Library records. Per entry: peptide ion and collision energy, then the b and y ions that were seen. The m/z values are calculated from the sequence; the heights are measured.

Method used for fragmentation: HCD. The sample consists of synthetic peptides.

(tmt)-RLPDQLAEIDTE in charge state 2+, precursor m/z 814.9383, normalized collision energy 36
148.060 [110] (y1),
249.108 [190] (y2),
364.135 [30] (y3),
386.271 [110] (b1),
476.793 [200] (b6^2+),
477.219 [10] (y4),
499.355 [50] (b2),
512.311 [370] (b7^2+),
576.832 [1000] (b8^2+),
633.374 [130] (b9^2+),
690.888 [770] (b10^2+),
711.435 [270] (b4),
741.412 [50] (b11^2+),
839.494 [70] (b5),
952.578 [40] (b6),
1023.615 [60] (b7),
1152.657 [190] (b8),
1265.741 [20] (b9),
1380.768 [60] (b10)

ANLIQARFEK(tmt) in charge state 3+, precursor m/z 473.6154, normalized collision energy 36
186.087 [580] (b2),
299.171 [120] (b3),
376.276 [330] (y1),
404.748 [50] (y4^2+),
440.266 [210] (y5^2+),
504.295 [1000] (y6^2+),
560.837 [850] (y7^2+),
617.379 [560] (y8^2+),
652.387 [170] (y3),
674.401 [110] (y9^2+)

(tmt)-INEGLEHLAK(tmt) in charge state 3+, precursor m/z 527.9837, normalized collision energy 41
224.160 [10] (y2^2+),
343.254 [140] (b1),
349.232 [80] (y4^2+),
376.276 [330] (y1),
447.313 [1000] (y2),
457.297 [170] (b2),
511.777 [110] (b7^2+),
560.397 [580] (y3),
586.340 [190] (b3),
643.361 [630] (b4),
697.456 [100] (y4),
756.445 [400] (b5),
826.498 [30] (y5),
885.488 [620] (b6),
1022.547 [20] (b7)

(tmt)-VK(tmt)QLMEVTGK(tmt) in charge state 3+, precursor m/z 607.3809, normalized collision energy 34
267.676 [29] (y3^2+),
329.239 [271] (b1),
343.752 [214] (b2^2+),
376.276 [457] (y1),
407.781 [657] (b3^2+),
433.297 [529] (y2),
464.323 [771] (b4^2+),
529.843 [471] (b5^2+),
534.345 [900] (y3),
594.365 [1000] (b6^2+),
633.413 [400] (y4),
643.899 [214] (b7^2+),
686.497 [71] (b2),
694.423 [114] (b8^2+),
722.934 [86] (b9^2+),
746.452 [271] (y9^2+),
762.456 [400] (y5),
814.555 [57] (b3),
893.496 [343] (y6),
927.639 [100] (b4),
1006.580 [100] (y7),
1134.639 [86] (y8),
1187.722 [171] (b6),
1286.791 [43] (b7)